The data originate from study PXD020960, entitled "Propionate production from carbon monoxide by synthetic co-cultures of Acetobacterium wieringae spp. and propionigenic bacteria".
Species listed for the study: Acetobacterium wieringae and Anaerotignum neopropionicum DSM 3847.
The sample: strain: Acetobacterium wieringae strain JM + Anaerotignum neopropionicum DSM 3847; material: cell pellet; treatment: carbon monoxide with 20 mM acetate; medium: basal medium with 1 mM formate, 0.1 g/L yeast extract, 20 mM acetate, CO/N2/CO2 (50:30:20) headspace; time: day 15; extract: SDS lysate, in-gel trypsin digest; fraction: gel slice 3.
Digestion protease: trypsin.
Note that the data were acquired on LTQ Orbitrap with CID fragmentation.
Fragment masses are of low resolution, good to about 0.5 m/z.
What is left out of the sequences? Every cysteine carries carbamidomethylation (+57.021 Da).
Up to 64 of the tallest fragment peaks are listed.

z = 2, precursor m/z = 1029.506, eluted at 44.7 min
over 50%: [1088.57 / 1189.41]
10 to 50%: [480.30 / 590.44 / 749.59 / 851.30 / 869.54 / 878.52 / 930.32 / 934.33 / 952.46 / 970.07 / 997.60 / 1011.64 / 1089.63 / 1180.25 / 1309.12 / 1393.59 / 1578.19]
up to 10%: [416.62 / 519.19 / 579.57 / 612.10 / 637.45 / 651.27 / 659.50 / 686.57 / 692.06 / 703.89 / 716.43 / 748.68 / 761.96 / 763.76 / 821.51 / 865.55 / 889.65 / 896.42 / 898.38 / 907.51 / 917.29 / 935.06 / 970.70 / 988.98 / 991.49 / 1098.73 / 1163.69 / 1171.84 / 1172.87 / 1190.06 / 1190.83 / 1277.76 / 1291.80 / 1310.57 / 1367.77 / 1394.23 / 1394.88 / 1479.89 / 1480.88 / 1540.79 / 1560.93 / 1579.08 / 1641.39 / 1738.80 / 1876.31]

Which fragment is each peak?
480.30 y4, 749.59 y7, 878.52 y8, 991.49 y9, 1088.57 y10, 1189.41 y11, 1393.59 y13, 1540.79 y14, 821.51 y15++, 869.54 b8, 1479.89 b14, 761.96 y14-H2O++, 851.30 b8-H2O, 952.46 b9-H2O, 1560.93 b15-H2O, 637.45 a6, 1089.63 y10 13C

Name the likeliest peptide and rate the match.
SIDTTM[+15.9949]GFTPLEGLVM[+15.9949]GTR
Certainty: 0.99
Lower-ranked matches: -

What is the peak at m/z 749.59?
Identity of m/z 749.59: y7 - the last 7 residues (GLVMGTR), charge 1+.

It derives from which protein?
Acetate kinase (ackA, A0A136WBA6, Anaerotignum neopropionicum), residues 223 to 241.